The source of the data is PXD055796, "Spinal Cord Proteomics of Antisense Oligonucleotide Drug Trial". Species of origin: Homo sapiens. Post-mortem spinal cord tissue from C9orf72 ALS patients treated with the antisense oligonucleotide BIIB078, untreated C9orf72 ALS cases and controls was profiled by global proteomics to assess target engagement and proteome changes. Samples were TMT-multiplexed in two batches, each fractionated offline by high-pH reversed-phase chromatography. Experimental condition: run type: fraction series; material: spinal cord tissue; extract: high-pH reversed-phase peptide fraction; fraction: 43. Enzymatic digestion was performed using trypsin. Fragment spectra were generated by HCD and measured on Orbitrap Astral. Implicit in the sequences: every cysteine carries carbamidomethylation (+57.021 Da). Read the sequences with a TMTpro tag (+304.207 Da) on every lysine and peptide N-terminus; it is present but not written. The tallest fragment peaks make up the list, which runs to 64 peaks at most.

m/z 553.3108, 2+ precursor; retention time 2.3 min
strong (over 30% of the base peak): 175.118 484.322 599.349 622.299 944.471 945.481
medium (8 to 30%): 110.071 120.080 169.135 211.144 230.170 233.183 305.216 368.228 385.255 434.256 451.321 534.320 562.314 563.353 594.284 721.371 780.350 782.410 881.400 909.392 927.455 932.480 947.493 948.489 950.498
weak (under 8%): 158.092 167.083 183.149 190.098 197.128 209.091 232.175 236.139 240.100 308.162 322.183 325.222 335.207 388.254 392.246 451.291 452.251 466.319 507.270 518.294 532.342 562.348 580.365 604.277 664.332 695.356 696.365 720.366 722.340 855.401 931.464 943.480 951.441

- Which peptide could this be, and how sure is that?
  SDDVPIR
Estimated probability: 95%

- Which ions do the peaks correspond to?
  484.322,y4
622.299,b3
175.118,y1
599.349,y5
721.371,b4
385.255,y3
368.228,y3-NH3
305.216,intact tag
507.270,b2
158.092,y1-NH3
696.365,y6-H2O
392.246,b1

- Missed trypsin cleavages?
  Zero.

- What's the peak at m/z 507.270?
  m/z 507.270 corresponds to b2, i.e. the first 2 residues (SD), charge 1+.

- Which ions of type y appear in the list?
  y1, y3, y4 and y5.

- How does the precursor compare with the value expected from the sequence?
  Theory gives m/z 553.3123; the error is then -2.6 ppm.